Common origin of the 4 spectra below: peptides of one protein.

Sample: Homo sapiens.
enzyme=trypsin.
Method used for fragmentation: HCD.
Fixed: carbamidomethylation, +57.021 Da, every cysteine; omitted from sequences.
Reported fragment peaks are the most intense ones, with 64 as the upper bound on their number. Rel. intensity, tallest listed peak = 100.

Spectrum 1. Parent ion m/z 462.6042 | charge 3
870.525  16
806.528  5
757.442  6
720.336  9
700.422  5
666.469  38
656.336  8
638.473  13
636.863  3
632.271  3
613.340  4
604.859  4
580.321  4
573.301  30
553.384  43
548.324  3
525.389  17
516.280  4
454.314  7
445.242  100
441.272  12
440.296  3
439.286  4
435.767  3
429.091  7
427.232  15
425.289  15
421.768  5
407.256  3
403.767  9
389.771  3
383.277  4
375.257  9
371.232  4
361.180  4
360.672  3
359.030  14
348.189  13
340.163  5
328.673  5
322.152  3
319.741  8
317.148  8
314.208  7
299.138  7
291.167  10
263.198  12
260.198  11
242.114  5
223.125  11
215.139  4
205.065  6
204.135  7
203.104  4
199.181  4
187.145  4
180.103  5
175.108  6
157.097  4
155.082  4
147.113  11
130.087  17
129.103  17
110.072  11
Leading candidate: LLRAVIM(ox)GAPGSGK, confident, 99%
Peak labels: 129.103 y1-H2O | 130.087 y1-NH3 | 147.113 y1 | 155.082 int PG | 199.181 a2 | 204.135 y2 | 205.065 int M(ox)G | 223.125 y5++ | 242.114 int PGS | 291.167 y3 | 299.138 int PGSG | 328.673 y8-CH4SO++ | 348.189 y4 | 360.672 y8++ | 383.277 b3 | 407.256 b7++ | 427.232 y5-H2O | 435.767 b8++ | 440.296 int LRAV | 441.272 p-CH4SO+++ | 445.242 y5 | 454.314 b4 | 516.280 y6 | 525.389 a5 | 548.324 b11++ | 553.384 b5 | 573.301 y7 | 580.321 y12++ | 604.859 y13-CH4SO++ | 636.863 y13++ | 638.473 a6 | 656.336 y8-CH4SO | 666.469 b6 | 720.336 y8 | 806.528 b8-CH4SO | 870.525 b8

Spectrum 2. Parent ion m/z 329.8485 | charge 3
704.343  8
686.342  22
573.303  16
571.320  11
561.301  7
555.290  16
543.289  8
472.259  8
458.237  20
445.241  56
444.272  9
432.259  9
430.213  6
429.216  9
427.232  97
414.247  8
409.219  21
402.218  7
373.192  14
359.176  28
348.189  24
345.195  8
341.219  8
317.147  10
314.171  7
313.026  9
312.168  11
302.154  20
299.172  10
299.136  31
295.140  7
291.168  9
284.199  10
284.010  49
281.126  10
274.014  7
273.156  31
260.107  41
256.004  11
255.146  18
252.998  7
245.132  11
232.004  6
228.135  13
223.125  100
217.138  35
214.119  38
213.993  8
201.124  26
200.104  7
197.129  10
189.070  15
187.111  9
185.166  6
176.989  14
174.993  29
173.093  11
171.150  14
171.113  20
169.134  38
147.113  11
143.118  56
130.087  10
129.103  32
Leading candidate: AVIMGAPGSGK, confident, 99%
Peak labels: 129.103 y1-H2O | 130.087 y1-NH3 | 143.118 a2 | 147.113 y1 | 171.113 b2 | 187.111 y2-NH3 | 189.070 int MG | 214.119 y5-H2O++ | 217.138 int IM-CO | 223.125 y5++ | 245.132 int IM | 260.107 int MGA | 273.156 y3-H2O | 284.199 b3 | 291.168 y3 | 299.136 int PGSG | 302.154 int IMG | 348.189 y4 | 373.192 int IMGA | 409.219 y9++ | 427.232 y5-H2O | 445.241 y5 | 472.259 b5 | 543.289 b6 | 555.290 y7-H2O | 573.303 y7 | 686.342 y8-H2O | 704.343 y8

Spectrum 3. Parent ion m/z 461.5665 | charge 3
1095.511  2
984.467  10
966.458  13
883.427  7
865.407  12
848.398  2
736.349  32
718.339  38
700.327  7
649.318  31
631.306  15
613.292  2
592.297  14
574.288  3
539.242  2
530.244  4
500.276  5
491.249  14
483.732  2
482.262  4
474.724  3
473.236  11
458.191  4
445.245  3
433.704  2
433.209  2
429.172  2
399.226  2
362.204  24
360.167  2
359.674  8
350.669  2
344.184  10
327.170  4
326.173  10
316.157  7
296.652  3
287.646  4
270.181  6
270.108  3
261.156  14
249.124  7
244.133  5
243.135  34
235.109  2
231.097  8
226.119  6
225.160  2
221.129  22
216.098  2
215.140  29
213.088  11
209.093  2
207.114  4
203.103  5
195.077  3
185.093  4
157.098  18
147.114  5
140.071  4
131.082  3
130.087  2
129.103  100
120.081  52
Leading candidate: GVLETFSGTETNK, confident, 99%
Peak labels: 120.081 immonium F | 129.103 a2 | 130.087 y1-NH3 | 131.082 y2++ | 147.114 y1 | 157.098 b2 | 203.103 int ET-CO | 207.114 int FS-CO | 213.088 int ET-H2O | 215.140 int LE-CO | 216.098 int TN | 221.129 int TF-CO | 231.097 int ET | 235.109 int FS | 243.135 int LE | 244.133 y2-NH3 | 249.124 int TF | 261.156 y2 | 270.181 b3 | 287.646 y5-H2O++ | 296.652 y5++ | 316.157 y6-H2O++ | 326.173 int LET-H2O | 344.184 int LET | 359.674 y7-H2O++ | 360.167 y7-NH3++ | 362.204 y3 | 399.226 b4 | 433.209 y8-H2O++ | 433.704 y8-NH3++ | 473.236 y4-H2O | 482.262 b5-H2O | 483.732 y9-H2O++ | 491.249 y4 | 500.276 b5 | 574.288 y5-H2O | 592.297 y5 | 631.306 y6-H2O | 649.318 y6 | 718.339 y7-H2O | 736.349 y7 | 865.407 y8-H2O | 883.427 y8 | 966.458 y9-H2O | 984.467 y9

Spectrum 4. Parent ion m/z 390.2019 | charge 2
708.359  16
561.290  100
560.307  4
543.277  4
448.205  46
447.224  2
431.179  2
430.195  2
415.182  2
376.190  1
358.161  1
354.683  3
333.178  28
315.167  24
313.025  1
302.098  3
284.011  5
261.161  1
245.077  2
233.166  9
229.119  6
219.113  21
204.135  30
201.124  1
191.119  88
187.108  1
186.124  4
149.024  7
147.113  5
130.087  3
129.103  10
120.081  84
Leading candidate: AFIDQ(deam)GK, confident, 99%
Peak labels: 120.081 immonium F | 129.103 y1-H2O | 130.087 y1-NH3 | 147.113 y1 | 186.124 y2-H2O | 187.108 y2-NH3 | 191.119 a2 | 201.124 int ID-CO | 204.135 y2 | 219.113 b2 | 229.119 int ID | 233.166 int FI-CO | 245.077 int DQ(deam) | 261.161 int FI | 302.098 int DQ(deam)G | 315.167 y3-H2O | 333.178 y3 | 354.683 y6++ | 358.161 int IDQ(deam) | 376.190 int FID | 415.182 int IDQ(deam)G | 430.195 y4-H2O | 431.179 y4-NH3 | 447.224 b4 | 448.205 y4 | 543.277 y5-H2O | 561.290 y5 | 708.359 y6

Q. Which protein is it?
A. GTP:AMP phosphotransferase AK3, mitochondrial (AK3, Q9UIJ7).

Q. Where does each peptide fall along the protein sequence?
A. LLRAVIMGAPGSGK (7-20), AVIMGAPGSGK (10-20), AFIDQGK (58-64), GVLETFSGTETNK (191-203).

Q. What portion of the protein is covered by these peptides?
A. In residues: 34 of 227, or 15%.